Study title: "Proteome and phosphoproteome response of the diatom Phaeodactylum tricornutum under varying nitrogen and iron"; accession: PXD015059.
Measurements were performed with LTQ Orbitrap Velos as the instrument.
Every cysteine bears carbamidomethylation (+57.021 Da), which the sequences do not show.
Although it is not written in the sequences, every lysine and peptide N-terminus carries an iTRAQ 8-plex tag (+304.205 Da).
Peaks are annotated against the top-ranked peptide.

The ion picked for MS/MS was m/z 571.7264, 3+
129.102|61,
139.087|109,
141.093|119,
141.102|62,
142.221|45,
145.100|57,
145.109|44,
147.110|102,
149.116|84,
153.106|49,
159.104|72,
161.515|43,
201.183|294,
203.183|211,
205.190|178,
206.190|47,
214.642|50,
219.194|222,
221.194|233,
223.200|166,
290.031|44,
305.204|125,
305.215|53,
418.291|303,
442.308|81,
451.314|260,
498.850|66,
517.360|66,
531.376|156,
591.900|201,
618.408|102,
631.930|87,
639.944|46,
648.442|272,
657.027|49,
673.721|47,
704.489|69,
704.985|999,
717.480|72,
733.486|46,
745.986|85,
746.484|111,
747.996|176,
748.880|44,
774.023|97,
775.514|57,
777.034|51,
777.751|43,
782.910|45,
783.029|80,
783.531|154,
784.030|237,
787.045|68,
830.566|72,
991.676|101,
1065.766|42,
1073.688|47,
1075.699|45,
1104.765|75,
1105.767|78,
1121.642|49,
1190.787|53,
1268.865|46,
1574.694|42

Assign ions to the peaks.
whole tag (305.22) | b(1) (418.29) | y(2)++ (442.31) | y(1) (451.31) | y(3)++ (498.85) | b(2) (531.38) | y(5)++ (591.90) | b(3) (618.41) | b(6)++ (631.93) | y(6)++ (648.44) | b(4) (717.48)

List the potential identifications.
ILSVIKK [near certain]

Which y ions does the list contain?
y1, y2, y3, y5 and y6.

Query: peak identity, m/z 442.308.
That's y(2)++ at m/z 442.308, in other words the last 2 residues (KK), charge 2+.

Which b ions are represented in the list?
b1, b2, b3, b4 and b6.

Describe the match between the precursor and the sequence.
Taking 571.7303 as the calculated m/z, the error equals -6.9 ppm.